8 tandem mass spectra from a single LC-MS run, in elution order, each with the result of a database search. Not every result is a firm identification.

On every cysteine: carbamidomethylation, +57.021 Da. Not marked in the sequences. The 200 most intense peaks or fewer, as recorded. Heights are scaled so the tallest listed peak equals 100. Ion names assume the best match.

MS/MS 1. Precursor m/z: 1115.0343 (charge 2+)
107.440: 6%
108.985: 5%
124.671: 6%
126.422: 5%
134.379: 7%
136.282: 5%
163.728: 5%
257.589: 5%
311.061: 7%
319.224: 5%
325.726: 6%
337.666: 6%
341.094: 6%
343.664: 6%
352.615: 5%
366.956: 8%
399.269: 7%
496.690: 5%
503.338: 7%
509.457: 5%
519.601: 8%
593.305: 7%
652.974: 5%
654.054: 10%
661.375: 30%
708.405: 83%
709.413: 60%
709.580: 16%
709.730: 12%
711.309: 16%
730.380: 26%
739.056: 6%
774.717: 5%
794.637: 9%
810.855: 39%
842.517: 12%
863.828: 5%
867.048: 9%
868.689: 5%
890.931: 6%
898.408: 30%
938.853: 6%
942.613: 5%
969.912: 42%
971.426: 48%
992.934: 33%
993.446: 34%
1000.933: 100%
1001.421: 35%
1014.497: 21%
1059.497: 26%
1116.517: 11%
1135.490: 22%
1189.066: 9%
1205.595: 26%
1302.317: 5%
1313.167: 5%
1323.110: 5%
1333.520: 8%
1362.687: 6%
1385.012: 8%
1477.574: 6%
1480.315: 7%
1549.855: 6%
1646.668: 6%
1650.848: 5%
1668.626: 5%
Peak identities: nothing assigned
Leading candidate: unidentified

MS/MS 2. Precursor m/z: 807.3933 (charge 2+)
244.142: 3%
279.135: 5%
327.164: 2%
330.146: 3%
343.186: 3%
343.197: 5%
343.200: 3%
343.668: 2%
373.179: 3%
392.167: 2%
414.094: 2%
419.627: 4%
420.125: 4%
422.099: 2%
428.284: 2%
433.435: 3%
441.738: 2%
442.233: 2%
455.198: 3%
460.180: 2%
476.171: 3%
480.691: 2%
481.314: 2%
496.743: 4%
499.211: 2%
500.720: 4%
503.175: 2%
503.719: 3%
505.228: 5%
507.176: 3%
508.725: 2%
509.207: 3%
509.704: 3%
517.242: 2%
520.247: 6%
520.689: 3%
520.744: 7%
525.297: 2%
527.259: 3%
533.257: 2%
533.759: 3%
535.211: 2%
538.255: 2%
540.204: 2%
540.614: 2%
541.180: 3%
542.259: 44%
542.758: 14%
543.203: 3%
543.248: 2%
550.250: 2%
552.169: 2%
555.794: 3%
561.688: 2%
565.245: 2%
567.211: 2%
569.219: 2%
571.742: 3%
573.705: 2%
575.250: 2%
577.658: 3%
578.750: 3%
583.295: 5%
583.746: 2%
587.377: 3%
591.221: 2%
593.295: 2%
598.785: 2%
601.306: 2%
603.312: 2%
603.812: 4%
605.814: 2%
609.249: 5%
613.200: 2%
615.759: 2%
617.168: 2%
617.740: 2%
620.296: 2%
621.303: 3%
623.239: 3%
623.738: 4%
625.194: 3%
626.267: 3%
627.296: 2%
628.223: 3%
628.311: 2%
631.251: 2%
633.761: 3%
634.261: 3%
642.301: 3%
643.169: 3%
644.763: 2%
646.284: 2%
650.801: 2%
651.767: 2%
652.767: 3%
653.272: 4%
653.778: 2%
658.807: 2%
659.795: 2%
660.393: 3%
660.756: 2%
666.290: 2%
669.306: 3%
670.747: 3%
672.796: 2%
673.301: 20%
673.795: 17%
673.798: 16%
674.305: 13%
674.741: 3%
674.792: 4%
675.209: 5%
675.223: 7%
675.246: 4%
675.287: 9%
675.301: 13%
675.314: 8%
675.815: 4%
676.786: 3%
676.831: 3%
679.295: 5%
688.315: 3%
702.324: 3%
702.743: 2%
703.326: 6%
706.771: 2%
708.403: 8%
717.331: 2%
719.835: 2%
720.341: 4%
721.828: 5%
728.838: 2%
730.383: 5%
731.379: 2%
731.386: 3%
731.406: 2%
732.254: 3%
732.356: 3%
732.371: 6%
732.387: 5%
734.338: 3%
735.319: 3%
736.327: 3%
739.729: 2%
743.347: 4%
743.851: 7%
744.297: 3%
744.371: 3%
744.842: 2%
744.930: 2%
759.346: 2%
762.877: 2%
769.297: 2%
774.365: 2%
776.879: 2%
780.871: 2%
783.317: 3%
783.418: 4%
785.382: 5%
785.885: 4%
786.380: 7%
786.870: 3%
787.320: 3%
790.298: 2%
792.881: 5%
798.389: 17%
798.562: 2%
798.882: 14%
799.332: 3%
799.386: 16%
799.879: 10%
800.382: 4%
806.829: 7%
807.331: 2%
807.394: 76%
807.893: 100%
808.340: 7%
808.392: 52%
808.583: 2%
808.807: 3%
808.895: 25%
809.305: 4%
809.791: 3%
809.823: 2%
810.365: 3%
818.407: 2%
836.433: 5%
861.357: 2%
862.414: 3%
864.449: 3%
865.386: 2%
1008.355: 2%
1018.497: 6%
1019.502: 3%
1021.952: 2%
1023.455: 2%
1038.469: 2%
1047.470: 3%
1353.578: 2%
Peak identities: nothing assigned
Leading candidate: no peptide assigned

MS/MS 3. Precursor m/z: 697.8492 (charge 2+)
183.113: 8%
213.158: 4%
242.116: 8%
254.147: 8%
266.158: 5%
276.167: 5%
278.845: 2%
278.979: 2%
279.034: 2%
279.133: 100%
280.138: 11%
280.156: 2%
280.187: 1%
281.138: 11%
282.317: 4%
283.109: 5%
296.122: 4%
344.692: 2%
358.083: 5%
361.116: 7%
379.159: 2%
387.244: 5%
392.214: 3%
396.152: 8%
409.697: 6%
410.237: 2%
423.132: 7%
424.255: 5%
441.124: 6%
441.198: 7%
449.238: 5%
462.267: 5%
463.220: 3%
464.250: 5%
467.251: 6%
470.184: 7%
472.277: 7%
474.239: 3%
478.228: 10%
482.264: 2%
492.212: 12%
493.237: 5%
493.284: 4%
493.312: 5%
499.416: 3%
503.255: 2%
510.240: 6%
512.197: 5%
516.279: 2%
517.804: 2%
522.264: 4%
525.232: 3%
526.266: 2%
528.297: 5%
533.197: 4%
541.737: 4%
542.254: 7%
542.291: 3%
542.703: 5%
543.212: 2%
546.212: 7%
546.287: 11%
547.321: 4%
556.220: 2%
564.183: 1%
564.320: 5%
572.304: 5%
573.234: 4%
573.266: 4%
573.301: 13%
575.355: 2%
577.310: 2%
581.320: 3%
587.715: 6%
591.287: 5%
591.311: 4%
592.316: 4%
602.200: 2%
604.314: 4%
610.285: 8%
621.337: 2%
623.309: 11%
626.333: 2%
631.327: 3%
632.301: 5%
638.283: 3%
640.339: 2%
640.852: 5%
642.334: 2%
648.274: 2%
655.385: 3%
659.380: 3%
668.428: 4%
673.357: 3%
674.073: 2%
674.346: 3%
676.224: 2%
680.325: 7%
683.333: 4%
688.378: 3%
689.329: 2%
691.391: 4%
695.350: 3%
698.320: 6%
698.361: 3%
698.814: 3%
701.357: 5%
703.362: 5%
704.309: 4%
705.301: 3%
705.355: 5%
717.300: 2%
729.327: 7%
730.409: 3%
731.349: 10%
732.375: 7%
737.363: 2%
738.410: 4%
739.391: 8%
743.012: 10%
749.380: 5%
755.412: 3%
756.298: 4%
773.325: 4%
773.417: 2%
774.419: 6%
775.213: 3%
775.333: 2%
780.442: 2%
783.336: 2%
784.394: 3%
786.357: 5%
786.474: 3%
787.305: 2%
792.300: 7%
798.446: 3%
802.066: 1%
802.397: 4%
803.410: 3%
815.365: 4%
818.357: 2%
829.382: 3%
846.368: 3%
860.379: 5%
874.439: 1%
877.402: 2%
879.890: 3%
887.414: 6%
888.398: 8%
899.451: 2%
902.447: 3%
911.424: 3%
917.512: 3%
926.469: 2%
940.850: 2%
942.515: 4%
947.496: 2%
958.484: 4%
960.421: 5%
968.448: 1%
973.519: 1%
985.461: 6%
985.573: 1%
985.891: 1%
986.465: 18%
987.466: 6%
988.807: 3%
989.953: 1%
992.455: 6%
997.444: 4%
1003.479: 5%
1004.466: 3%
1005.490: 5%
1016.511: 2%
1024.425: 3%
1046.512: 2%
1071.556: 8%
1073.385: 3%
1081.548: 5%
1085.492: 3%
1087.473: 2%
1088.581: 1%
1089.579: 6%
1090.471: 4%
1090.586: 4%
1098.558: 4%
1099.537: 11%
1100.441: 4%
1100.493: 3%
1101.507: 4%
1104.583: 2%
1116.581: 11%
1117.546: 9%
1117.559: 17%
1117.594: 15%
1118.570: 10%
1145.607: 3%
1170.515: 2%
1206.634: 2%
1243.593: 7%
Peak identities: nothing assigned
Leading candidate: no peptide assigned

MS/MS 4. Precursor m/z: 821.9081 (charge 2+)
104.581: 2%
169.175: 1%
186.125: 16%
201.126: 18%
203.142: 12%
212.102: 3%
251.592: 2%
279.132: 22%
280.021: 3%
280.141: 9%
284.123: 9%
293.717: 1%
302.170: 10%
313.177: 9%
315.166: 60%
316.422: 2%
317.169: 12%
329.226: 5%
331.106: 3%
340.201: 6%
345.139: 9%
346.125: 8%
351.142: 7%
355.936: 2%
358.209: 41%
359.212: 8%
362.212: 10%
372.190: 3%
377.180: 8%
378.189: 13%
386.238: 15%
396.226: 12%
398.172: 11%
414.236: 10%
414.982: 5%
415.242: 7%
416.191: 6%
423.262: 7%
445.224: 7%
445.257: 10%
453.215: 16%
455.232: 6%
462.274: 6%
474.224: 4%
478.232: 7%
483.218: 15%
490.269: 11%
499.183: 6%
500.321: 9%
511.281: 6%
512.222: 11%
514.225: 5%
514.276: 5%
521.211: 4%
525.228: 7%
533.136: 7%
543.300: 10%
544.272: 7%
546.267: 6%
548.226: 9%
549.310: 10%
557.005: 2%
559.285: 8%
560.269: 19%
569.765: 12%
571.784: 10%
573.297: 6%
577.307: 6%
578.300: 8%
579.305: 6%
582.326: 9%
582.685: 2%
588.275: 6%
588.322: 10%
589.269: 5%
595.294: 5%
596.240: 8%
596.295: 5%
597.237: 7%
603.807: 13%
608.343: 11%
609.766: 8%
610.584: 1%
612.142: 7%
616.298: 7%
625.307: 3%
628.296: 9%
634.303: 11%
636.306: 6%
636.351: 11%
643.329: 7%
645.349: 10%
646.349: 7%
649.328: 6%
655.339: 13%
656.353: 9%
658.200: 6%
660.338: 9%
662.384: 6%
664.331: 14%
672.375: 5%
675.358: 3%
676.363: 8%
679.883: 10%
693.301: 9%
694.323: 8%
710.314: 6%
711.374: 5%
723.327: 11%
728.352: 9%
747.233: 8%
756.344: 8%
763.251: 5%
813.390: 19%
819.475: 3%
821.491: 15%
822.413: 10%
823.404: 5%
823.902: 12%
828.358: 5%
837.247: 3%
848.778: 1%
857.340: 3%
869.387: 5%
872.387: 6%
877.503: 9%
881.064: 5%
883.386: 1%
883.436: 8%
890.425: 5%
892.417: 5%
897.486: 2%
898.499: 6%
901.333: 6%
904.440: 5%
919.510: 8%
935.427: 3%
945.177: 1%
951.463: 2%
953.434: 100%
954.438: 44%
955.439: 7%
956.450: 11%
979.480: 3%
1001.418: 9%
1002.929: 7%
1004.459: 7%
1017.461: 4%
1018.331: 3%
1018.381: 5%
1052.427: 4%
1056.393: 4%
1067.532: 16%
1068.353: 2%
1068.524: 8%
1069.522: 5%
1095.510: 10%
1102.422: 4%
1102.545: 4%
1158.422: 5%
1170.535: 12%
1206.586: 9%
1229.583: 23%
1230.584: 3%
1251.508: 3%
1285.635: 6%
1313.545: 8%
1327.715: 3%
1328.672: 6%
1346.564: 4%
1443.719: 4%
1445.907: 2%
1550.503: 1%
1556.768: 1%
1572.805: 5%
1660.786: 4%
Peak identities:
358.209	y3+ +PNK
636.306	y5+ +YD
953.434	y8+ +PYG
1229.583	y10+ +YL
1328.672	y11+ +V
201.126	b2+ +SL
315.166	b3+ +N
414.236	b4+ +V
577.307	b5+ +Y
1285.635	b11+
340.201	y3-H2O+
455.232	y4-H2O+
935.427	y8-H2O+
396.226	b4-H2O+
559.285	b5-H2O+
560.269	b5-NH3+
672.375	b6-H2O+
549.310	a5+
813.390	precursor-NH3++
490.269	internal LNVY
499.183	internal YGYD
596.240	internal PYGYD
359.212	y3+ M+1
954.438	y8+ M+1
955.439	y8+ M+2
1230.584	y10+ M+1
Leading candidate: SLNVYLPYGYDPNK (99%)
Modifications: none; Elemental formula: C77H111N17O23; Bond coverage: 7 of 13; From protein: Beta-xylanase (Cthe_0912, A3DDW7)

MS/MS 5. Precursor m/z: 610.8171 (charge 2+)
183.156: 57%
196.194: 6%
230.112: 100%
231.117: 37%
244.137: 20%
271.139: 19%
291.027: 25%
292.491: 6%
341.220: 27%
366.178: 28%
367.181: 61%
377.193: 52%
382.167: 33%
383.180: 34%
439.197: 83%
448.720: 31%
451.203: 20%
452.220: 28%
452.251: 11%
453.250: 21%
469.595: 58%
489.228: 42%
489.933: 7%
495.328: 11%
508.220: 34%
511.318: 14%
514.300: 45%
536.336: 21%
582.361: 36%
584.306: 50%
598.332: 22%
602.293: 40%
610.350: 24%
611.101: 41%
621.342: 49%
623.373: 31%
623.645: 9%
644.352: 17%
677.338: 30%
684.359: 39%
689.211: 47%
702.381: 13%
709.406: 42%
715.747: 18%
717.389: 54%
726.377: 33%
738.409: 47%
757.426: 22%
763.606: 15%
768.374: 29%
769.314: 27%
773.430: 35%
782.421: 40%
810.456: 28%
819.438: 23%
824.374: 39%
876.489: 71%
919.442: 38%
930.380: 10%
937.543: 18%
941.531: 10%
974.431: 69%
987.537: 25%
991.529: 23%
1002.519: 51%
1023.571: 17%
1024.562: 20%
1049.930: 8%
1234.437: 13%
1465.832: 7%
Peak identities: nothing assigned
Leading candidate: no confident match

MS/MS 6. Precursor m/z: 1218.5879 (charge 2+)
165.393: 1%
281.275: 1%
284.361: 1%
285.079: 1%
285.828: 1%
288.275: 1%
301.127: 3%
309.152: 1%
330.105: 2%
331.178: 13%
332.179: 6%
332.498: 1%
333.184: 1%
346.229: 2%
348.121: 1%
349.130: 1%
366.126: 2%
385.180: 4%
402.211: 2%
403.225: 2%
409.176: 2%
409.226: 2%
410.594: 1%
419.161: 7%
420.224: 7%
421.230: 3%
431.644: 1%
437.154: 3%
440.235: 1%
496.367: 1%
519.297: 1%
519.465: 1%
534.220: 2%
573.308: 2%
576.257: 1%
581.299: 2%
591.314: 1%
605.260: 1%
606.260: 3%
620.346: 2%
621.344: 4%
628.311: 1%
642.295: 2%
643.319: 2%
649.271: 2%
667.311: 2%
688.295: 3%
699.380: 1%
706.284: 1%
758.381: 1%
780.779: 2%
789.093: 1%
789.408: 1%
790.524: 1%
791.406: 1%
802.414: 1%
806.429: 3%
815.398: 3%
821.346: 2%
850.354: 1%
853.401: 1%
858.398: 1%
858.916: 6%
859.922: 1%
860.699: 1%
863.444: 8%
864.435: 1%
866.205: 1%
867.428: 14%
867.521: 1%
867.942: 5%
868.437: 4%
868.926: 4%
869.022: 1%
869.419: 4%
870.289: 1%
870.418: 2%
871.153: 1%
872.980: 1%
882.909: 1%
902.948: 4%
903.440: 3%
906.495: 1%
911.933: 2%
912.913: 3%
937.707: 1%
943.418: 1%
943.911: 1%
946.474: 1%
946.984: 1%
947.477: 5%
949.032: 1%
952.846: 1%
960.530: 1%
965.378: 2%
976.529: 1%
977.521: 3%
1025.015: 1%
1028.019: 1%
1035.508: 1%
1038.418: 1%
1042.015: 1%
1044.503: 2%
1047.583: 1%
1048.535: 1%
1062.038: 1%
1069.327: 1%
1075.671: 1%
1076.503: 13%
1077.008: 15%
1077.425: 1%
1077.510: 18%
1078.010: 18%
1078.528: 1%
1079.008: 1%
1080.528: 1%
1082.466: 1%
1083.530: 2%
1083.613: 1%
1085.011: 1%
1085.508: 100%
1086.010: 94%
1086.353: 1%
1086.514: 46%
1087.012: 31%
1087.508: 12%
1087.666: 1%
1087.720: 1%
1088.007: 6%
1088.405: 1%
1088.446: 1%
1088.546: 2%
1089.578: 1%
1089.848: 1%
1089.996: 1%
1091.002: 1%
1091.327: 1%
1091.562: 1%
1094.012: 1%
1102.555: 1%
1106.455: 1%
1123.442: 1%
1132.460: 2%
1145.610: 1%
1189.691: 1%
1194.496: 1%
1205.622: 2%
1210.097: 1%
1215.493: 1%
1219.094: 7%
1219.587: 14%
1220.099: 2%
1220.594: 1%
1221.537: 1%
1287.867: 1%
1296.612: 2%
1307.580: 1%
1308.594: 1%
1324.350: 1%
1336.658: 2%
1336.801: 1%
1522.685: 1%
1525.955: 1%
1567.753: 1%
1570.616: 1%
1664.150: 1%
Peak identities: nothing assigned
Leading candidate: no peptide assigned

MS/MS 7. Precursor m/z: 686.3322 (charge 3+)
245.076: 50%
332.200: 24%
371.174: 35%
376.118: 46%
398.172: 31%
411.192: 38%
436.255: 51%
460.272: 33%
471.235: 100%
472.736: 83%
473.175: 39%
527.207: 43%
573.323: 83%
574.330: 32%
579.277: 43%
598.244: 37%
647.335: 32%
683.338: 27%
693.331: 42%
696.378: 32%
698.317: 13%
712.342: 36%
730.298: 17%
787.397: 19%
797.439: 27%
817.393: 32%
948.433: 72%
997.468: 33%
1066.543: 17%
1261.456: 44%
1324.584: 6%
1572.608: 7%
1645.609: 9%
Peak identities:
573.323	y5+
817.393	y7+ +DE
948.433	y8+ +M
398.172	b3+ +FYS
376.118	internal MDE
574.330	y5+ M+1
Leading candidate: FYSELAVEGLMDEPSLEK (90%)
Modifications: none; Elemental formula: C92H141N19O32S; Bond coverage: 4 of 17; From protein: Extracellular solute-binding protein family 1 (Cthe_1020, A3DE73)

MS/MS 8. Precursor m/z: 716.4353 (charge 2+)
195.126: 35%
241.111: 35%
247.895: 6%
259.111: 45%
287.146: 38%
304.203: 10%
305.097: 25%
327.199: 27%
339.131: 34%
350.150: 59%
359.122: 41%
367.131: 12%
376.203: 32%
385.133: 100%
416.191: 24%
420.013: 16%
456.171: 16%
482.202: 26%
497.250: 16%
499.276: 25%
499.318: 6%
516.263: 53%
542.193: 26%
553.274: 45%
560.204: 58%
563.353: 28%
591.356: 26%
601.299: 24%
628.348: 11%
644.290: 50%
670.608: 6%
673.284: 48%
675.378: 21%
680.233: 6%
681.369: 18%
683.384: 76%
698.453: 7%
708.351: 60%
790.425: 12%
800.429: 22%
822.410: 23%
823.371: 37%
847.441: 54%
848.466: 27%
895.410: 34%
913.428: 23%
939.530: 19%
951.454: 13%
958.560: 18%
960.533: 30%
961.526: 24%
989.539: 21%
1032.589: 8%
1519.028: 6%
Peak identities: nothing assigned
Leading candidate: unknown

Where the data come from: This one is from Acetivibrio thermocellus DSM 2360. Sample conditions: strain: DSM 2360; material: secretome; medium: MTC medium with cellobiose. Digested with trypsin. Data acquired on timsTOF HT.